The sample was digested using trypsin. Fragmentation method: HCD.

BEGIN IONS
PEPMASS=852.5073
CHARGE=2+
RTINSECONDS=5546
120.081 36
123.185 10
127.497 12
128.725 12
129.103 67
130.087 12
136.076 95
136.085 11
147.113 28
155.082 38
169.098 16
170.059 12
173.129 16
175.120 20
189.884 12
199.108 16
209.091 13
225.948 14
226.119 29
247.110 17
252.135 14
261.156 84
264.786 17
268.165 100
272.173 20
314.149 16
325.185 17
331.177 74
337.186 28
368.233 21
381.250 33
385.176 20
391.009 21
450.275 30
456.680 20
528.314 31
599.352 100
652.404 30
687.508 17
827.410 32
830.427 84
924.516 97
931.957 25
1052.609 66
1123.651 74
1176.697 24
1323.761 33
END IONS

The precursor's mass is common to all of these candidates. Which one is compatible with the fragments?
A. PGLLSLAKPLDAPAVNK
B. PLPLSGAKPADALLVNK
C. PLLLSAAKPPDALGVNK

A. Counting the matched b and y ions gives 13 for A, 2 for B and 2 for C.

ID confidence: confident, 99%
Interpreted peaks: y1-18 = 129.103, y1-17 = 130.087, y1 = 147.113, b2 = 155.082, int. AP = 169.098, y2 = 261.156, b3 = 268.165, b4 = 381.250, b5-18 = 450.275, y5 = 528.314, y6 = 599.352, b7 = 652.404, y9 = 924.516, y10 = 1052.609, y11 = 1123.651, b12 = 1176.697, y13 = 1323.761